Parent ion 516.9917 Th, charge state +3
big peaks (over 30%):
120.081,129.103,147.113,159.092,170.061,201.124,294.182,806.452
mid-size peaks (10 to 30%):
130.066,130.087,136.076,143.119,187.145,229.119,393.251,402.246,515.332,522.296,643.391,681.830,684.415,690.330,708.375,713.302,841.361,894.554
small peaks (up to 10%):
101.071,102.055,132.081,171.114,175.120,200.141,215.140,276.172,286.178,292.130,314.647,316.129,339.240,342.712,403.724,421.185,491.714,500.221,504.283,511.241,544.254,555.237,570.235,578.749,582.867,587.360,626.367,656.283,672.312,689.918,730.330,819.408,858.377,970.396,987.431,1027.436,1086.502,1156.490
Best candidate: GLTIAAKPLPPVMIK (0.90)
Modified residues: none | Molecular formula: C73H129N17O17S | Theoretical neutral mass: 1547.9473 Da | Precursor mass error: +3.8 ppm | Explained intensity: 29% | Protein match: 3-isopropylmalate dehydratase small subunit (leuD, A0A1M6IT39) | Position in protein: 132-146 | Neutral mass: 1547.953 Da
Peak labels:
  129.10 y1-H2O
  294.18 y5(2+)
  147.11 y1
  684.42 y6
  143.12 a2
  894.55 y8
  130.09 y1-NH3
  171.11 b2
  587.36 y5
  342.71 y6(2+)
  582.87 y11(2+)
  339.24 int KPL
  286.18 int TIA

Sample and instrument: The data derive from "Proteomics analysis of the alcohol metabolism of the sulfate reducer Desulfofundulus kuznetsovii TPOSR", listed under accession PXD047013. The sample comes from Desulfofundulus sp. TPOSR. The sample: strain: TPOSR (DSM 110707); genome: GCF_011393055.1; material: cells; treatment: lactate (20 mM) as electron donor; time: mid-exponential phase. Proteins were cut into peptides with trypsin. Instrument and fragmentation method: Orbitrap Exploris 480, HCD.